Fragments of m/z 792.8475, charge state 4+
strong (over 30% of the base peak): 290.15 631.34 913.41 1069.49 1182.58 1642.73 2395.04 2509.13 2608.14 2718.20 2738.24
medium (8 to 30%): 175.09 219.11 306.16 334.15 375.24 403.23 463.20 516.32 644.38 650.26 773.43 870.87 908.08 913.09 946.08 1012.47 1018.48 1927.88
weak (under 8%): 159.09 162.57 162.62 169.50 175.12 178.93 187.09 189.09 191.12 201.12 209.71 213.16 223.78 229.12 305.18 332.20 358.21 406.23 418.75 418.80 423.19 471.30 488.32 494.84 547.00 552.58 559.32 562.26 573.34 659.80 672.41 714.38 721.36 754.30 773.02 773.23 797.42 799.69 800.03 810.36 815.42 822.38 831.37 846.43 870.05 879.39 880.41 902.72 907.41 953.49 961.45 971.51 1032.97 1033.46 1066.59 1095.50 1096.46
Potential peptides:
  FWEVISDEHGIDPTGS[+79.9663]YHGDSDLQLDR | 0.50
  FWEVISDEHGIDPT[+79.9663]GSYHGDSDLQLDR | 0.45
The peaks do not settle the modification site.
Fragment annotation for the first candidate:
y1	175.12
y2	290.15
y3	403.23
y5	644.38
y7	846.43
y8	961.45
y9	1018.48
y11++	659.80
y15++	870.87
y24+++	902.72
b2	334.15
b3	463.20
b4	562.26
y15-H3PO4	1642.73
y16-H3PO4++	879.39
y18-H3PO4	1927.88
y19-H3PO4++	1032.97
y23-H3PO4	2509.13
a2	306.16
HGID internal	423.19
imm(W)	159.09

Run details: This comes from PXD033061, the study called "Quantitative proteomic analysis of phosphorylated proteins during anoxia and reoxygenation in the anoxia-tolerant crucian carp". The biological source of the sample is Carassius carassius. Sample details: material: brain; extract: phosphopeptides (TiO2 enrichment). Proteolysis was carried out with trypsin. Acquired on Q Exactive.